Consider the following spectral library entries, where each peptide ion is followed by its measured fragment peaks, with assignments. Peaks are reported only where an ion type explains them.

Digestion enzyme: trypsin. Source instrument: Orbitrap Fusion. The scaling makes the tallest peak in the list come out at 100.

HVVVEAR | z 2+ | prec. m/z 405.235
Peak: 110.0710 / 62 immonium H; Peak: 112.0866 / 1 immonium R-17; Peak: 158.0920 / 4 y1-17; Peak: 171.1490 / 3 internal VV-28; Peak: 175.1186 / 14 y1;
Peak: 199.1439 / 4 internal VV; Peak: 209.1395 / 88 a2; Peak: 229.1286 / 4 y2-17; Peak: 237.1343 / 52 b2; Peak: 246.1558 / 42 y2;
Peak: 318.1925 / 11 b3-18; Peak: 328.1863 / 2 internal VVE; Peak: 336.2029 / 5 b3; Peak: 358.1715 / 3 y3-17; Peak: 375.1980 / 3 y3;
Peak: 435.2721 / 3 b4; Peak: 457.2362 / 2 y4-17; Peak: 474.2661 / 14 y4; Peak: 556.3111 / 2 y5-17; Peak: 564.3145 / 3 b5;
Peak: 573.3353 / 100 y5; Peak: 672.4030 / 42 y6
Conf.: 99%